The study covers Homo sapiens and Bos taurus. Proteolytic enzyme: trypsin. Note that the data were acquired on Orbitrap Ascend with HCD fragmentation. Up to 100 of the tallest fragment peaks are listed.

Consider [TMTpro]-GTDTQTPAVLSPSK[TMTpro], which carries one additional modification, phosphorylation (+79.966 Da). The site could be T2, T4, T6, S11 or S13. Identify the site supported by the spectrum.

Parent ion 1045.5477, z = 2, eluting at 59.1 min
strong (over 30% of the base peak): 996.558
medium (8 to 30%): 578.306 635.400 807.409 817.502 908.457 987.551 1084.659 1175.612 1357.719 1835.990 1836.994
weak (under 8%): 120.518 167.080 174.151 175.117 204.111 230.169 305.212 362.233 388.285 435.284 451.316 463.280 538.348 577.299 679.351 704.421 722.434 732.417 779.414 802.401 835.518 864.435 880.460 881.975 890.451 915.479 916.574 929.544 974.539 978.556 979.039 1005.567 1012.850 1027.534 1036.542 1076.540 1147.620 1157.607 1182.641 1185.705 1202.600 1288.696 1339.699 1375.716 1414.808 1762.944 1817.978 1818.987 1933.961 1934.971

The site is S11, that is, [TMTpro]-GTDTQTPAVLS[Phospho]PSK[TMTpro]. A fit to y2+ at 538.348 and y3+ at 635.400 is obtained with S11 and not with S13. Take b6+ at 908.457, b8+ at 1076.540 and b9+ at 1175.612: this evidence fits S11 and not T6. Modification at S11 explains b5+ at 807.409, b6+ at 908.457 and b9+ at 1175.612; modification at T4 does not.

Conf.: confident
Identified fragments: {"intact tag": 305.212, "b1+": 362.233, "a2+": 435.284, "y1+": 451.316, "b2+": 463.280, "y2+": 538.348, "b3+": 578.306, "y3+": 635.400, "b4+": 679.351, "y4-H3PO4+": 704.421, "a5+": 779.414, "y4+": 802.401, "b5+": 807.409, "y5-H3PO4+": 817.502, "a6+": 880.460, "b6-H2O+": 890.451, "b6+": 908.457, "y5+": 915.479, "y6-H3PO4+": 916.574, "prec-H3PO4++": 996.558, "prec-H2O++": 1036.542, "b8+": 1076.540, "y8-H3PO4+": 1084.659, "a9+": 1147.620, "b9-H2O+": 1157.607, "b9+": 1175.612, "y8+": 1182.641, "y9-H3PO4+": 1185.705, "b10+": 1288.696, "b11-H3PO4+": 1357.719, "y11-H3PO4+": 1414.808}